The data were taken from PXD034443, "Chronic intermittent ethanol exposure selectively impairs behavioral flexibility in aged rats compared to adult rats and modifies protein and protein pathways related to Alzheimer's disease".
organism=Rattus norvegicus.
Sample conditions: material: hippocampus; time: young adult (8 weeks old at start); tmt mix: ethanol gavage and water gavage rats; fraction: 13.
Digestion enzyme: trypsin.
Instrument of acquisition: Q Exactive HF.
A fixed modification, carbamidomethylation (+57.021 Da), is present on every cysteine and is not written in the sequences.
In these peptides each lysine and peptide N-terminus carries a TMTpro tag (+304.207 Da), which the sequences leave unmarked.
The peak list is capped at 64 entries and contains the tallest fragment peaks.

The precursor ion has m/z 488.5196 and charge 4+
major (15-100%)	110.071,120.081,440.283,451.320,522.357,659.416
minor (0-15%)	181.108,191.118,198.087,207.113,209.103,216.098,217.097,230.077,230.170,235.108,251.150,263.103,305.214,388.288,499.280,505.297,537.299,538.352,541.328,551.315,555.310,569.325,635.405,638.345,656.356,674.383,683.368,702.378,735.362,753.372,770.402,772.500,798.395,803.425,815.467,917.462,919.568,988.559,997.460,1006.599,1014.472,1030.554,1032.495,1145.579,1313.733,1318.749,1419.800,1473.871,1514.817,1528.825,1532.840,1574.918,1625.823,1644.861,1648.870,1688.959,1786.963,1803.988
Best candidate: FDNTYSFIHAK
Match probability: 0.99
Monoisotopic mass: 1950.0496 Da
Mass error: -0.2 ppm
Protein's organism: Rattus norvegicus
Explained peaks:
451.320 → y1
522.357 → y2
659.416 → y3
772.500 → y4
919.568 → y5
1006.599 → y6
1032.495 → b6
181.108 → internal HA-CO
198.087 → internal NT-H2O
207.113 → internal SF-CO
209.103 → internal HA
216.098 → internal NT
217.097 → internal SF-H2O
230.077 → internal DN
235.108 → internal SF
251.150 → internal IH
110.071 → immonium H
120.081 → immonium F
305.214 → tag ion